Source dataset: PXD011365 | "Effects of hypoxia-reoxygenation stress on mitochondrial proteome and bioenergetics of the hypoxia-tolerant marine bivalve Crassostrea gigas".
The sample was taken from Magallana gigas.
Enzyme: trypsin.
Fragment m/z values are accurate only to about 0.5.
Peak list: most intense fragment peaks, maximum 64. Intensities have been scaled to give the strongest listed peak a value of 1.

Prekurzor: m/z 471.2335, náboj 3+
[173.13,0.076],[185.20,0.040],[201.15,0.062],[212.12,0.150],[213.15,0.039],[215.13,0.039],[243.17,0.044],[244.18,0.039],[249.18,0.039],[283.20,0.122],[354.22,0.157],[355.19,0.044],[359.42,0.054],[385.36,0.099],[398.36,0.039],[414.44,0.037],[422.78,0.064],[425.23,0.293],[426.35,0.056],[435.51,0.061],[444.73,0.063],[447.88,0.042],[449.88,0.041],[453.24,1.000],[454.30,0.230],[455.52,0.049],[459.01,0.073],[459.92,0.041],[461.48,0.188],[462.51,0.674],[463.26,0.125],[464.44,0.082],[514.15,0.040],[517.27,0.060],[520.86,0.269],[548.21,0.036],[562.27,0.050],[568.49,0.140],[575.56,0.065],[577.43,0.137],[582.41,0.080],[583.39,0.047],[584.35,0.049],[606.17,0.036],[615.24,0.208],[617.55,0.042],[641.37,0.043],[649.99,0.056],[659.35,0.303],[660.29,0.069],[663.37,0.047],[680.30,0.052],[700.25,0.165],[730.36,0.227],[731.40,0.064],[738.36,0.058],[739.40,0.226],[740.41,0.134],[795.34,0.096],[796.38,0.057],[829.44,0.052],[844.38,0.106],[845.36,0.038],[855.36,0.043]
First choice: EEIVPNAPHYDK - 99%
PTMs: none
Formula: C63H94N16O21
Calculated monoisotopic mass: 1410.6779 Da
Precursor error: +0.5 ppm
Cleavages seen: 7 of 11
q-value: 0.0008
Protein's organism: Magallana gigas
Neutral mass: 1410.679 Da
Ions assigned:
425.23 y(3) +YDK
562.27 y(4) +H
659.35 y(5) +P
730.36 y(6) +A
844.38 y(7) +N
422.78 y(7)^2+
520.86 y(9)^2+ +VP
577.43 y(10)^2+ +I
385.36 y(10)^3+
641.37 y(5)-H2O
462.51 y(8)-H2O^2+
354.22 b(3)-H2O
453.24 b(4)-H2O
568.49 y(10)-H2O^2+ or b(5)
355.19 b(3)-H2O isotope
426.35 y(3) isotope
454.30 b(4)-H2O isotope
660.29 y(5) isotope
731.40 y(6) isotope
845.36 y(7) isotope